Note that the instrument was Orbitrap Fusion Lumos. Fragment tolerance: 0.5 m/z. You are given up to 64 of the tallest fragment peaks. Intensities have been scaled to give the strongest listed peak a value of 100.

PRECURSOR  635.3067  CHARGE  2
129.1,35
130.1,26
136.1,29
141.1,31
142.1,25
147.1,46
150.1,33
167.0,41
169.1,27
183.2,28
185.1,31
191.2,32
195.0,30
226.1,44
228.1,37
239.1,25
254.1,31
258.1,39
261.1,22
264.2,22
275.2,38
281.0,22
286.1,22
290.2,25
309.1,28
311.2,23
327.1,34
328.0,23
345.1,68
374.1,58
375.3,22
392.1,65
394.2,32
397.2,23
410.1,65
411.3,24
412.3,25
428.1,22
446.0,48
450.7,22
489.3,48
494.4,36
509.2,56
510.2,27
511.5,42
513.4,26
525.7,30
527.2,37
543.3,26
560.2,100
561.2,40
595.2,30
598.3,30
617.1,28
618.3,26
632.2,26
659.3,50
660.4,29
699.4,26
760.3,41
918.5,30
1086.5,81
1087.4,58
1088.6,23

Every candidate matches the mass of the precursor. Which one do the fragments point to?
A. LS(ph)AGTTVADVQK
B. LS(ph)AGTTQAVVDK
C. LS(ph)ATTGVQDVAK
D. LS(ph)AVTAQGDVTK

A: LS(ph)AGTTVADVQK. The number of matched b and y ions is 10 for A, 6 for B, 5 for C and 4 for D.

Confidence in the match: 99%
Identified fragments: 147.1 (y1) | 275.2 (y2) | 374.1 (y3) | 489.3 (y4) | 560.2 (y5) | 659.3 (y6) | 760.3 (y7) | 918.5 (y9) | 281.0 (b2) | 129.1 (y1-H2O) | 450.7 (y9-H2O 2+) | 183.2 (b2-H3PO4) | 254.1 (b3-H3PO4) | 311.2 (b4-H3PO4) | 412.3 (b5-H3PO4) | 561.2 (y5 isotope) | 660.4 (y6 isotope)